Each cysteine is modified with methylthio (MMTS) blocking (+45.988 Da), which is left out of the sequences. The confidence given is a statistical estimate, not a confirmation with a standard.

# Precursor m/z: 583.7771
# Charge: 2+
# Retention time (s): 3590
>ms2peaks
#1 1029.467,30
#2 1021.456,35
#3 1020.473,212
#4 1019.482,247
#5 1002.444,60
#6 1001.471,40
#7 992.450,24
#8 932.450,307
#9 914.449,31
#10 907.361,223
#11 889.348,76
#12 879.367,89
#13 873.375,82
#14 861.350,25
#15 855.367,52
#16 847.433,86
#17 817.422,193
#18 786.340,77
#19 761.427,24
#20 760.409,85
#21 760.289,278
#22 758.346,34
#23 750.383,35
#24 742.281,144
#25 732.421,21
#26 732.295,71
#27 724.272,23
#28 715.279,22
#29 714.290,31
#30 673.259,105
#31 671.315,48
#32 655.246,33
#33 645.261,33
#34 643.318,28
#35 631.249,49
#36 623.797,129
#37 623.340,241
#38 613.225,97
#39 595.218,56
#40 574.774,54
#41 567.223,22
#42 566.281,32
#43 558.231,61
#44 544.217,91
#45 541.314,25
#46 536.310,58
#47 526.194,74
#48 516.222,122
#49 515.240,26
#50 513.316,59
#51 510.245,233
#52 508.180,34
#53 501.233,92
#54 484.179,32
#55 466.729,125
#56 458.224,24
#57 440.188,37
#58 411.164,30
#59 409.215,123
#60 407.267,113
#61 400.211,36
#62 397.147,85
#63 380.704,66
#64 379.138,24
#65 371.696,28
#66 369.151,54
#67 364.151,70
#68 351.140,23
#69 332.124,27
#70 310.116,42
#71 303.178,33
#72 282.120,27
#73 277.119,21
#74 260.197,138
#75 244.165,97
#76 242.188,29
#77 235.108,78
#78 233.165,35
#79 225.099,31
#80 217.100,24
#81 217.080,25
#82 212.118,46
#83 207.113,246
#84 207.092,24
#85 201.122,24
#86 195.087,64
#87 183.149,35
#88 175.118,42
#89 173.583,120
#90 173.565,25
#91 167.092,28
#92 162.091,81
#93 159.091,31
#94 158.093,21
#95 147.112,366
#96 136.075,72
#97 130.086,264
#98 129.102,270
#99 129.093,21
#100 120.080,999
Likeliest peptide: FSDGHSEFLK
ID confidence: firm, 99%
Formula: C53H75N13O17
Theoretical neutral mass: 1165.5404 Da
Error: -0.6 ppm
Cleavages seen: 9 of 9
Protein: Protein disulfide-isomerase A3 (Pdia3, P27773)
Protein positions: 164-173
Species: Mus musculus
Order not fixed by the main ion series: none
Ion assignments: 120.080 is F immonium; 129.102 is y1-H2O; 130.086 is y1-NH3; 147.112 is y1; 167.092 is GH-CO internal; 195.087 is GH internal; 207.113 is a2; 217.100 is b2-H2O; 225.099 is HS internal; 235.108 is b2; 242.188 is y2-H2O; 260.197 is y2; 277.119 is EF internal; 282.120 is GHS internal; 310.116 is DGH internal; 332.124 is b3-H2O; 364.151 is SEF internal; 371.696 is y6-H2O²⁺; 380.704 is y6²⁺; 397.147 is SDGH internal; 400.211 is y7-H2O²⁺; 407.267 is y3; 409.215 is y7²⁺; 411.164 is GHSE internal; 466.729 is y8²⁺; 510.245 is y9²⁺; 516.222 is a5; 536.310 is y4; 544.217 is b5; 574.774 is p-H2O²⁺; 623.340 is y5; 631.249 is b6; 732.295 is a7; 742.281 is b7-H2O; 760.289 is b7; 817.422 is y7; 879.367 is a8; 889.348 is b8-H2O; 907.361 is b8; 932.450 is y8; 1001.471 is y9-H2O; 1019.482 is y9

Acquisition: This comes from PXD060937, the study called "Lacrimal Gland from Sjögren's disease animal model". Species: Mus musculus. The study compares the lacrimal gland proteome of a mouse model of Sjögren's disease and aqueous-deficient dry eye with wild-type control mice. Lacrimal glands from 38-week-old male NOD-derived NOR/LtJ mice and age- and sex-matched BALB/c controls were analysed by label-free quantitative proteomics. Sample conditions: material: lacrimal gland; strain: NOR/LtJ (NOD-derived); health: Sjögren's disease model (dry eye); time: 38 weeks of age; extract: urea lysate, S-Trap tryptic digest. The digest was prepared with trypsin. Instrument: Orbitrap Fusion ETD (fragmentation by HCD).